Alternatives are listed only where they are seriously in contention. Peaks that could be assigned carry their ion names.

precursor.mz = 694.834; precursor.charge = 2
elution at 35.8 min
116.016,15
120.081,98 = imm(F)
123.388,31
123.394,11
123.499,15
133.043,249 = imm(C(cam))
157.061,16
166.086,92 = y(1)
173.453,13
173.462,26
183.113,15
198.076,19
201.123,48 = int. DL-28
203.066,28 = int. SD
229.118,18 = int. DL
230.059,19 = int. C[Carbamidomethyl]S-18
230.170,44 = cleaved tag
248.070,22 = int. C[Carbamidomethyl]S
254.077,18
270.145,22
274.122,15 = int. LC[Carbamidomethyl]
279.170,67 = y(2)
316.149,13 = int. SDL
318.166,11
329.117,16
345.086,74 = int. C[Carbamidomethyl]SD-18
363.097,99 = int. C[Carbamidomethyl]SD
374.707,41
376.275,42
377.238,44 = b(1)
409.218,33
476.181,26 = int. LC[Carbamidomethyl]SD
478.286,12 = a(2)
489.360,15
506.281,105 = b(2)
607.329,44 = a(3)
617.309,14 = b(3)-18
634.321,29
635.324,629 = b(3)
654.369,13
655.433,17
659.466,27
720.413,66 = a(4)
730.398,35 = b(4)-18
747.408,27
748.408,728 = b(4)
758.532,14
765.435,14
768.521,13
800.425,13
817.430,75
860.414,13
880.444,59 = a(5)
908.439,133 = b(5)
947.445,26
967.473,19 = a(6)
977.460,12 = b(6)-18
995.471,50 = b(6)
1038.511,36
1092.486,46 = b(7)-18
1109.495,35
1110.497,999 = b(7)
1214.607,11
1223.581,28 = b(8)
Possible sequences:
1) [TMT6plex]-FEELC[Carbamidomethyl]SDLF (0.99)
Theoretical neutral mass: 1387.6533 Da
Matched intensity: 85%
Bond coverage: 8 of 8
Cleavage: one end was not made by the enzyme

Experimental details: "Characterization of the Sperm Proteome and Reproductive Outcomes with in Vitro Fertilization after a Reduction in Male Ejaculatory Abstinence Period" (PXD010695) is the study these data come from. The origin of the sample is Homo sapiens. Sample details: material: sperm from semen; clinical group: normal. The proteins underwent trypsin digestion. Precursors were fragmented using HCD; instrument: Orbitrap Fusion.